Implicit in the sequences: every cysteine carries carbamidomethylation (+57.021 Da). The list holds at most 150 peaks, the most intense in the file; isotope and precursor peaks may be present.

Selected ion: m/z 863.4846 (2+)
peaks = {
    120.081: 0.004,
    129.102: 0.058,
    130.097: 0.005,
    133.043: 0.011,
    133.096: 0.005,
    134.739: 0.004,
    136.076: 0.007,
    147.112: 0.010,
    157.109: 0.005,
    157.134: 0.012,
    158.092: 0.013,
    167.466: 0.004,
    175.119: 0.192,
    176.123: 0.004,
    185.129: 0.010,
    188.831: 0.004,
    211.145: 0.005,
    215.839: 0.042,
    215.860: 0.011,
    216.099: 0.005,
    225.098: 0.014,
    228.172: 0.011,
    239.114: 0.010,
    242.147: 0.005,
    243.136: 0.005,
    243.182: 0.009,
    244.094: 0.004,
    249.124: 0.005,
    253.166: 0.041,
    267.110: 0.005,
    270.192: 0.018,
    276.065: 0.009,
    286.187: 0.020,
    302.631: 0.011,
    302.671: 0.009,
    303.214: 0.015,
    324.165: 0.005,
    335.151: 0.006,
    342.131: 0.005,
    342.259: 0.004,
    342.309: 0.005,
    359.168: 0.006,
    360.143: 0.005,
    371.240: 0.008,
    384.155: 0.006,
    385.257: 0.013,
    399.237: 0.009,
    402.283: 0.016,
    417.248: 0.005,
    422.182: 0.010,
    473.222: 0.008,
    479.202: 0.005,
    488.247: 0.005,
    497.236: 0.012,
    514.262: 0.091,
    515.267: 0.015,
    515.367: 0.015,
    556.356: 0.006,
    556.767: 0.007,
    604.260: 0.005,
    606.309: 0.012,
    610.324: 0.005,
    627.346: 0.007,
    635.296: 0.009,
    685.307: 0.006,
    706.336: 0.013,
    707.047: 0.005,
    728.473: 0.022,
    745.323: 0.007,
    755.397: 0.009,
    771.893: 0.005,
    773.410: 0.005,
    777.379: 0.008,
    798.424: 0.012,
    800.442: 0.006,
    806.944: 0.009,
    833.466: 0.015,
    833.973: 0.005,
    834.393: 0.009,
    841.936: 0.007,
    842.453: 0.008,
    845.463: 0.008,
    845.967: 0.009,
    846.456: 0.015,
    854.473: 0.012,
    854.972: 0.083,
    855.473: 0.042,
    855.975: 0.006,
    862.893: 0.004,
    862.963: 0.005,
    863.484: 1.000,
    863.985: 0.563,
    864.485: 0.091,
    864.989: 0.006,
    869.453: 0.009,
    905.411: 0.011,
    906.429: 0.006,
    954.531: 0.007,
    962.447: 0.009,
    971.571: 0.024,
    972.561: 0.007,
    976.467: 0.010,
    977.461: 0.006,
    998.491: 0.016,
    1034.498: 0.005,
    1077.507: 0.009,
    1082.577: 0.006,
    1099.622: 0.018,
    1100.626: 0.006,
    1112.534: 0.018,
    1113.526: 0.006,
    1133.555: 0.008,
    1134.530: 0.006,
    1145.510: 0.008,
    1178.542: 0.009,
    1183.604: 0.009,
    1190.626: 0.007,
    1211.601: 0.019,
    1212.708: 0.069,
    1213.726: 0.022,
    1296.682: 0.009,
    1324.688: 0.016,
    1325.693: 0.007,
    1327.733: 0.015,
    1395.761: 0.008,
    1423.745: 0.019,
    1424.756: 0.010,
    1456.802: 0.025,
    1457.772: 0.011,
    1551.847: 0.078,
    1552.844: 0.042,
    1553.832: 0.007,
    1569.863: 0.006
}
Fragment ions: 863.484: precursor++, 863.985: precursor++ isotope, 175.119: y1, 864.485: precursor++ 2nd isotope, 514.262: b4, 854.972: precursor-NH3++, 1551.847: b13, 1212.708: y10, 1552.844: b13 isotope, 855.473: precursor-NH3++ isotope, 253.166: b2-NH3, 971.571: y8, 728.473: y6, 286.187: y2-NH3, 1423.745: b12, 1211.601: b10, 1099.622: y9, 270.192: b2, 1112.534: b9, 402.283: y3, 1324.688: b11, 998.491: b8, 1327.733: y11, 515.267: b4 isotope, 303.214: y2, 515.367: y4, 385.257: y3-NH3, 158.092: y1-NH3, 854.473: precursor-H2O++, 798.424: y13-NH3++, 606.309: b10++, 497.236: b4-NH3, 228.172: VK internal, 1424.756: b12 isotope, 1183.604: a10, 869.453: b7, 399.237: b3, 806.944: y13++, 371.240: a3, 1395.761: a12, 954.531: y8-NH3, 627.346: b5, 1325.693: b11 isotope, 556.767: b9++, 855.975: precursor-NH3++ 2nd isotope, 864.989: precursor++ 3rd isotope, 1100.626: y9 isotope, 216.099: NE-CO internal, 610.324: b5-NH3, 157.109: y1-H2O, 176.123: y1 isotope, 244.094: NE internal
Candidate peptides: {"LREDLQNENVIVKR": "firm, 99%"}
Modifications: none; Formula: C73H128N24O24; Calculated mass: 1724.9533 Da; Share of listed intensity explained: 80%; Species: Echinococcus multilocularis; Neutral mass: 1724.955 Da

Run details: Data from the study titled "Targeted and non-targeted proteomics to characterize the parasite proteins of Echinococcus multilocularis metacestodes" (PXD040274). Sample organism: Echinococcus multilocularis. Recorded for this sample: material: metacestode vesicle tissue; method: nanoLC C18, Q Exactive, data-dependent label-free. The proteins were cleaved with trypsin. The peptide ions were fragmented by HCD.